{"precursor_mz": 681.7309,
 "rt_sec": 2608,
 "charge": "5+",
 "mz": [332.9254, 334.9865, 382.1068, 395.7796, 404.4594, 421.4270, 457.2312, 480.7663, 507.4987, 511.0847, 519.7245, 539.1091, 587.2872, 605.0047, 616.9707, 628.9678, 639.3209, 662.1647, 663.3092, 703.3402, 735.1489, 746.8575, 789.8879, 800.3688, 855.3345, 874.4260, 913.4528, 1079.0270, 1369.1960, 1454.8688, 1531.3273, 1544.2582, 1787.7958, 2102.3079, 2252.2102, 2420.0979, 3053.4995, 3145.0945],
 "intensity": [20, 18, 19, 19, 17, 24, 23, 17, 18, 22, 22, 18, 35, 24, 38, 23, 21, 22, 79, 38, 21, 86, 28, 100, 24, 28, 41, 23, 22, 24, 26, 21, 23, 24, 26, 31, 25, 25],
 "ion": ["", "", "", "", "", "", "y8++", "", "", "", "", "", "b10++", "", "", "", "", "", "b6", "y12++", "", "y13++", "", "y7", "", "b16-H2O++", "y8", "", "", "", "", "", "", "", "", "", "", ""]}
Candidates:
  FSKN[+0.9840]GQPIYHFVGTSTFSEYTVLHEGC[+57.0215]VAK | low, 55%
  something else | low, 45%
Neutral mass: 3403.618 Da

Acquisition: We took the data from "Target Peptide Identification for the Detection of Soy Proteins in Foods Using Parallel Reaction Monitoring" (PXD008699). Material from Glycine max was analysed. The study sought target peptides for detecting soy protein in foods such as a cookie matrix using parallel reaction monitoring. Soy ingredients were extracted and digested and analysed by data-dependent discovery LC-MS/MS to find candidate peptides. Sample conditions: material: seed (soy ingredient); extract: Tris-HCl urea DTT PVPP buffer, tryptic digest. The proteins underwent trypsin digestion. MS/MS on Q Exactive, fragmentation by HCD.